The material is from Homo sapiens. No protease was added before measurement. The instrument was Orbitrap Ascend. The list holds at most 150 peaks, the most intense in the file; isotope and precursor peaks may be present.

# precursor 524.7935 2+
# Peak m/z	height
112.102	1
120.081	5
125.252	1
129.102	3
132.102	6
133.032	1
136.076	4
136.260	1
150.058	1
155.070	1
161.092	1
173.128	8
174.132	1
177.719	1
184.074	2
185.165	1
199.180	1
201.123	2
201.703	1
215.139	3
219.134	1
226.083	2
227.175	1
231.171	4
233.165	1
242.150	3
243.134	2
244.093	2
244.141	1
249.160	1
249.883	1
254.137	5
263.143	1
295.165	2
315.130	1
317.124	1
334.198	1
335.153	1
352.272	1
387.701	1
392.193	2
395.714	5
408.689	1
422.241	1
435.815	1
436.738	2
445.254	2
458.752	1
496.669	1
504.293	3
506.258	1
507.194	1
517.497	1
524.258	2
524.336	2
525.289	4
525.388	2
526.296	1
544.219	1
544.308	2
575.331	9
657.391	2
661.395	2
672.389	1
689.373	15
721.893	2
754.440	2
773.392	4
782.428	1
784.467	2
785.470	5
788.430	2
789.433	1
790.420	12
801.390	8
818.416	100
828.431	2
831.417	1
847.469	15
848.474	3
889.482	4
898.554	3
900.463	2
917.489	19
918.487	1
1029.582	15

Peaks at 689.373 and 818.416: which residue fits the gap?
The two peaks differ by 129.043; this matches glutamate (E), residue mass 129.043.

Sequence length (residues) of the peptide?
9 residues.

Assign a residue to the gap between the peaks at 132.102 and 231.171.
The gap is 99.069, which matches valine (V), residue mass 99.068.

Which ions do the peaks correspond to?
818.416 (b7), 917.489 (b8), 689.373 (b6), 790.420 (a7), 575.331 (b5), 801.390 (b7-NH3), 132.102 (y1), 120.081 (imm. F), 231.171 (y2), 504.293 (b4), 244.093 (int NE), 226.083 (int NE-H2O), 900.463 (b8-NH3), 315.130 (int ANE), 244.141 (b2), 918.487 (b8 13C)

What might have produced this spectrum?
SRFLANEVL
Reliability: 99%
Next best: none

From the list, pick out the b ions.
b2, b4, b5, b6, b7 and b8.

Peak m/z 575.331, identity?
The peak at m/z 575.331 is the ion b5, which here means the first 5 residues (SRFLA), charge 1+.